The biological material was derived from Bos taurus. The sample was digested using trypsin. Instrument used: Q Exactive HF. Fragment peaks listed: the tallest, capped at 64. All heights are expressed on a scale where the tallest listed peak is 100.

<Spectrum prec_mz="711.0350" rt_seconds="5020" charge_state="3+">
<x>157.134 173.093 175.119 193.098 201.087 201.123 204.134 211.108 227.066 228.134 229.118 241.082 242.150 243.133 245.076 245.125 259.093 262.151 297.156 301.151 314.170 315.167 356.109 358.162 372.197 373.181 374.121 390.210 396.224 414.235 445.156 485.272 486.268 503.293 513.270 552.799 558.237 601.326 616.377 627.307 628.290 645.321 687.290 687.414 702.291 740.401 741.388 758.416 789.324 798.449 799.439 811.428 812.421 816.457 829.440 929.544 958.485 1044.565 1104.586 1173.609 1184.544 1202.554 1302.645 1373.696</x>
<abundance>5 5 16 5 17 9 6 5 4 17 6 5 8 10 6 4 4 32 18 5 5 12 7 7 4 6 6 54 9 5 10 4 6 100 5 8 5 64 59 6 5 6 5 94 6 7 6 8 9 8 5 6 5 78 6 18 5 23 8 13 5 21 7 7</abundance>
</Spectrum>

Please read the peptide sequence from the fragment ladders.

A precursor at m/z 711.0350 with charge 3+ means a neutral mass of 2130.083 Da.

y ions: C-terminus first, starting mass water plus a proton (19.018):
y1 175.119: +156.101 = R
y2 262.151: +87.032 = S
y3 390.210: +128.059 = Q
y4 503.293: +113.083 = L/I
y5 616.377: +113.084 = L/I
y6 687.414: +71.037 = A
y7 816.457: +129.043 = E
y8 929.544: +113.087 = L/I
y9 1044.565: +115.021 = D
y10 1173.609: +129.044 = E
y11 1302.645: +129.036 = E
y12 1373.696: +71.051 = A
From the end of the y ladder to the whole peptide (MH+): 757.39 = unidentified residues

b series, reading in from the N-terminus, initial value a proton (1.007):
b2 228.134: +227.127 = tentatively A + R, or L/I + N, or Q + V, order unknown
b3 315.167: +87.033 = S
b4 414.235: +99.068 = V
b 645.321: +231.086 = tentatively C(+71.04) + G, order unknown
b 829.440: +184.119 = tentatively A + L/I, order unknown
b 958.485: +129.045 = E
b 1202.554: +244.069 = tentatively D + E, or M(+15.99) + P, order unknown

b 645.321 plus y 1373.696 differs from the neutral mass plus two protons by 113.08 = L/I

Sequence with mass gaps: <227.127>SV<231.086>LAEEDLEALLQSR. Any L could be I.

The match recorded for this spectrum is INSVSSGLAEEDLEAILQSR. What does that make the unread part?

The gap of 227.127 is IN, calculated 227.127.
The gap of 231.086 is SSG, calculated 231.086.
Calculated mass 2130.080 Da; observed 2130.083 Da.

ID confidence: 99%
Ions assigned: 173.093: internal AE-CO, 175.119: y1, 201.087: internal AE, 201.123: internal DL-CO, 211.108: b2-NH3, 227.066: internal ED-H2O, 228.134: b2, 229.118: internal DL, 241.082: internal EE-H2O, 242.150: internal LQ, 243.133: internal LE, 245.076: internal ED, 245.125: y2-NH3, 259.093: internal EE, 262.151: y2, 297.156: b3-H2O, 301.151: internal NSV, 314.170: internal LAE, 315.167: b3, 356.109: internal EED-H2O, 358.162: internal EDL, 372.197: y3-H2O, 373.181: y3-NH3, 374.121: internal EED, 390.210: y3, 396.224: b4-H2O, 414.235: b4, 445.156: internal AEED, 486.268: y4-NH3, 503.293: y4, 616.377: y5, 627.307: b7-H2O, 628.290: b7-NH3, 645.321: b7, 687.414: y6, 798.449: y7-H2O, 811.428: b9-H2O, 812.421: b9-NH3, 816.457: y7, 829.440: b9, 929.544: y8, 958.485: b10, 1044.565: y9, 1173.609: y10, 1184.544: b12-H2O, 1202.554: b12, 1302.645: y11, 1373.696: y12